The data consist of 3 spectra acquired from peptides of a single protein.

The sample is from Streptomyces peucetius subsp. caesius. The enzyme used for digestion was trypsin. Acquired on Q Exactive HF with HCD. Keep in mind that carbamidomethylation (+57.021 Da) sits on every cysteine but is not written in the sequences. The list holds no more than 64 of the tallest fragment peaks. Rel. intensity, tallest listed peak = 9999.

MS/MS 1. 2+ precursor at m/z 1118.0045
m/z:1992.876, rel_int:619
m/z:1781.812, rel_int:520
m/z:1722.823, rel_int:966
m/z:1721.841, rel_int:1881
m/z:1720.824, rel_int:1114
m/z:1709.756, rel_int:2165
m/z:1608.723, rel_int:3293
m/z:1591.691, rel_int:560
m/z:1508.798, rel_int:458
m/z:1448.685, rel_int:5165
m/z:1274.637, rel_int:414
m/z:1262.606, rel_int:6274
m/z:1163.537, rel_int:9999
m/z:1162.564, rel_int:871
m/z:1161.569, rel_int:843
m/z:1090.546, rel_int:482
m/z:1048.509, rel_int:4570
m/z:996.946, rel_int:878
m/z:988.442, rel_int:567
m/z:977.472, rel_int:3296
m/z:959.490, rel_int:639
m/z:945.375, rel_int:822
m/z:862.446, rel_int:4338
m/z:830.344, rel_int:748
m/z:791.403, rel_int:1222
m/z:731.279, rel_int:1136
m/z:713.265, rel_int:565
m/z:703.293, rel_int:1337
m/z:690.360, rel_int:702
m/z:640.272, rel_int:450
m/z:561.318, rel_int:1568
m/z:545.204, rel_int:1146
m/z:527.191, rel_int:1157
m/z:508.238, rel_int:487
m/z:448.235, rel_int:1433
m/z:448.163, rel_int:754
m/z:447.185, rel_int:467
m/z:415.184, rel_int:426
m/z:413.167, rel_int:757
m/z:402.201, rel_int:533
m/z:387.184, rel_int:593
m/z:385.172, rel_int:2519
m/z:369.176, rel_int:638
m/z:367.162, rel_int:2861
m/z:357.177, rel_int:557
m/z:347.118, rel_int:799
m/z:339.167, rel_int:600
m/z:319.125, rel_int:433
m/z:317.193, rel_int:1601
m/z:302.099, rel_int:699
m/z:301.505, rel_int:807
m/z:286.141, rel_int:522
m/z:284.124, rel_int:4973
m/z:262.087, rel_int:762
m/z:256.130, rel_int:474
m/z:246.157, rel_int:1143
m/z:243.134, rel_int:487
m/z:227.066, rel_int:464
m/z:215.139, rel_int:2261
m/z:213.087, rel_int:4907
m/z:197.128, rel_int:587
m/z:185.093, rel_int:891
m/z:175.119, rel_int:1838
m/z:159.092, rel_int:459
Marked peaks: 175.119: y(1) | 246.157: y(2) | 317.193: y(3) | 448.235: y(4) | 561.318: y(5) | 690.360: y(6) | 791.403: y(7) | 862.446: y(8) | 977.472: y(9) | 1048.509: y(10) | 1163.537: y(11) | 1262.606: y(12) | 1448.685: y(13) | 1608.723: y(14) | 1709.756: y(15) | 1992.876: y(18) | 996.946: y(18)^2 | 243.134: b(2) | 1591.691: y(14)-NH3 | 508.238: b(5)-H2O | 215.139: a(2) | 185.093: internal PD-CO | 213.087: internal PD | 262.087: internal TC | 284.124: internal PDA | 286.141: internal VDA | 302.099: internal DAD | 319.125: internal CW-CO | 347.118: internal CW | 385.172: internal PDAT | 448.163: internal TCW | 545.204: internal PDATC | 731.279: internal PDATCW | 159.092: immonium W
Call: EIPDATCWVDADATELMAAR
Est. probability: 99%

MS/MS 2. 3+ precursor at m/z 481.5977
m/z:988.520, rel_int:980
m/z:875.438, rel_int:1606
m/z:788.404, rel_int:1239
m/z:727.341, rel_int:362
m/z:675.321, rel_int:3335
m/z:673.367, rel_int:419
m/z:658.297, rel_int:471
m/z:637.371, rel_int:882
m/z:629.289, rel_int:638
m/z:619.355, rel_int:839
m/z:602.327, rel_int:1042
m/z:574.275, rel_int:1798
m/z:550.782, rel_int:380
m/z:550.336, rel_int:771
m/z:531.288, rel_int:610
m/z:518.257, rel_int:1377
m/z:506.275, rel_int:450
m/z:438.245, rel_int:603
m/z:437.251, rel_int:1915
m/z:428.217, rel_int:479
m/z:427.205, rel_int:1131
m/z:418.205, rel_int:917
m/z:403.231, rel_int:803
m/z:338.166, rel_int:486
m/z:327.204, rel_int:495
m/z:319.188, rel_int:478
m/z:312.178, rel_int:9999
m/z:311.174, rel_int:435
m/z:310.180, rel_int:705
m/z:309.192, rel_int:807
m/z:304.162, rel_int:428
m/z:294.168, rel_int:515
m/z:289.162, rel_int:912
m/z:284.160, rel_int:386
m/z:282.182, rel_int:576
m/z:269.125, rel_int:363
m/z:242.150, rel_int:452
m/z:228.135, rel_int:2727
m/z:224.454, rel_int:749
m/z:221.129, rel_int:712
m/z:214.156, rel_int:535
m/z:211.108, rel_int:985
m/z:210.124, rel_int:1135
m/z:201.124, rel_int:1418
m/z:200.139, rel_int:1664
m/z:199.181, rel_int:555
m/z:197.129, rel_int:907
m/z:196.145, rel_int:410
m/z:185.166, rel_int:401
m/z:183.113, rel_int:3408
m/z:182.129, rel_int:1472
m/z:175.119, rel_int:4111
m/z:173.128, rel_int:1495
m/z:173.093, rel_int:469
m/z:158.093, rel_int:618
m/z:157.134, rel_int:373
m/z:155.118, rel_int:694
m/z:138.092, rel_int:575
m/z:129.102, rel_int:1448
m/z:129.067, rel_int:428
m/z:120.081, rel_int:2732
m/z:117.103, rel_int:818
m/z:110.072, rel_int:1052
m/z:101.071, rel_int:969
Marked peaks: 175.119: y(1) | 312.178: y(2) | 427.205: y(3) | 574.275: y(4) | 675.321: y(5) | 338.166: y(5)^2 | 788.404: y(6) | 875.438: y(7) | 988.520: y(8) | 228.135: b(2) | 327.204: b(3) | 158.093: y(1)-NH3 | 294.168: y(2)-H2O | 658.297: y(5)-NH3 | 210.124: b(2)-H2O | 211.108: b(2)-NH3 | 309.192: b(3)-H2O | 310.180: b(3)-NH3 | 437.251: b(4)-H2O | 550.336: b(5)-H2O | 637.371: b(6)-H2O | 101.071: a(1) | 200.139: a(2) | 173.128: internal LS-CO | 183.113: internal LS-H2O | 201.124: internal LS | 214.156: internal QL-CO | 242.150: internal QL | 110.072: immonium H | 120.081: immonium F
Call: QVVQLSLTFDHR
Est. probability: 99%

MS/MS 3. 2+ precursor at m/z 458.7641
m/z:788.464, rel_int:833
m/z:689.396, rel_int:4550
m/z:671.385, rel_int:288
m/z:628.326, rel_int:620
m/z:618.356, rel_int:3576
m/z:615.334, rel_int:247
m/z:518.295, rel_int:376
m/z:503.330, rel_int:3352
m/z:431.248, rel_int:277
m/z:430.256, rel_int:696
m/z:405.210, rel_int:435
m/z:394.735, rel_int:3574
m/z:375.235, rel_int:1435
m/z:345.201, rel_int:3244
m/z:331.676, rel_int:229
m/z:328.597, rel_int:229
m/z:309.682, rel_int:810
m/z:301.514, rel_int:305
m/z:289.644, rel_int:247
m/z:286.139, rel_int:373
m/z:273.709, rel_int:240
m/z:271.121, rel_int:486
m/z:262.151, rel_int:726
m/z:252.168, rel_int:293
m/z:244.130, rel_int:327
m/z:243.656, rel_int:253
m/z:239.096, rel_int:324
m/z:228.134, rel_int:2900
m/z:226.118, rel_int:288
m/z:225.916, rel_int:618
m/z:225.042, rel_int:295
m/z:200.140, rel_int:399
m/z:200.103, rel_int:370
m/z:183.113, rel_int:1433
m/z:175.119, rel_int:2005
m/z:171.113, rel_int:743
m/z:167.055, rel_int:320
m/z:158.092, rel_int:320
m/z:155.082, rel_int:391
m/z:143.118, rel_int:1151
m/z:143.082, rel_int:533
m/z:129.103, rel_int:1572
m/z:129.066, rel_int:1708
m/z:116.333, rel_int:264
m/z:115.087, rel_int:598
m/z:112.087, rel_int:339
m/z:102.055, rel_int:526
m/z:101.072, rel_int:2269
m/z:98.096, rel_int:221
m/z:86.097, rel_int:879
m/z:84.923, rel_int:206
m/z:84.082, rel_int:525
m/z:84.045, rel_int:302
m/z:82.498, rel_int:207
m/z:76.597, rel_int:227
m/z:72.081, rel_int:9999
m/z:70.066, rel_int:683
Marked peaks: 175.119: y(1) | 262.151: y(2) | 375.235: y(3) | 503.330: y(4) | 252.168: y(4)^2 | 618.356: y(5) | 309.682: y(5)^2 | 689.396: y(6) | 345.201: y(6)^2 | 788.464: y(7) | 394.735: y(7)^2 | 430.256: y(8)^2 | 129.066: b(2) | 228.134: b(3) | 158.092: y(1)-NH3 | 243.656: y(4)-NH3^2 | 671.385: y(6)-H2O | 101.072: a(2) | 200.140: a(3) | 143.118: internal AV-CO | 171.113: internal AV | 244.130: internal DK | 286.139: internal VAD | 72.081: immonium V | 84.082: immonium K-NH3 | 86.097: immonium L/I | 112.087: immonium R-NH3
Call: GAVADKLSR
Est. probability: 99%

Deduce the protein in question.
Dihydrolipoamide acetyltransferase component of pyruvate dehydrogenase complex (OGH68_18890, A0ABY6I8J4).

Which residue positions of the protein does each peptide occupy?
GAVADKLSR (279-287), EIPDATCWVDADATELMAAR (291-310), QVVQLSLTFDHR (457-468).

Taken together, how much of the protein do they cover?
Coverage = 41/496 residues = 8%.